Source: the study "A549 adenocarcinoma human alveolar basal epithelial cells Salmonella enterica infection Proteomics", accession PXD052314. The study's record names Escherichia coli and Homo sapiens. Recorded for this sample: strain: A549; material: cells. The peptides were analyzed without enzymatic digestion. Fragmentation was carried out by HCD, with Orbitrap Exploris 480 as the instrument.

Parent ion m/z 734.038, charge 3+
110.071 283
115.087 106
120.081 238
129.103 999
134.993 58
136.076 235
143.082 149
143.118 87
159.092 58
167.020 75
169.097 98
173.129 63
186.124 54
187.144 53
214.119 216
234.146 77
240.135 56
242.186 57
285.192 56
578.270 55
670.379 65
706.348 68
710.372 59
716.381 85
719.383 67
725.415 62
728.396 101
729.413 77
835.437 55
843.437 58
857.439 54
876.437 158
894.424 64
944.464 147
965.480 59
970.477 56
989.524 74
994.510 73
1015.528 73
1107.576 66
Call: AAAVSMLKQDYKEGEMTLKS
Confidence in the match: 90%
Elemental formula: C94H158N24O32S2
Calculated monoisotopic mass: 2199.0915 Da
Matched intensity: 26%
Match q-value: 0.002
Precursor neutral mass: 2199.092 Da
Stretches of unproven order: S5-M6, L7-D10, Y11-K12, E13-L18, K19-S20
Assigned peaks:
- 115.087: a2
- 136.076: imm Y
- 143.082: b2
- 186.124: a3
- 214.119: b3
- 234.146: y2
- 835.437: y14++
- 894.424: y8
- 944.464: y16++
- 1015.528: b10